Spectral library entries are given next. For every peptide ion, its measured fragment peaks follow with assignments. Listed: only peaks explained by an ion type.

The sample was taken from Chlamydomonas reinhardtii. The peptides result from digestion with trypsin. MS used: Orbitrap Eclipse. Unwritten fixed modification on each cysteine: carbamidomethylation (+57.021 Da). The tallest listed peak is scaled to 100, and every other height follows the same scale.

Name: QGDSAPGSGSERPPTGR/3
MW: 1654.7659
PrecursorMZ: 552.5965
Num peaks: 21
169.061 2 b2-NH3
175.119 2 y1
242.114 2 internal PGS
283.104 3 b3-H2O
284.087 3 b3-NH3
301.114 2 b3
371.120 6 b4-NH3
441.173 2 b5-H2O
478.749 3 y9++
522.265 2 y10++
527.293 5 y5
546.593 78 p-H2O+++
550.776 9 y11++
590.792 2 y12-NH3++
591.290 3 y12-NH3++ isotope
596.229 2 b7-NH3
599.302 100 y12++
634.821 6 y13++
678.337 13 y14++
735.851 9 y15++
764.361 10 y16++
How sure: 99%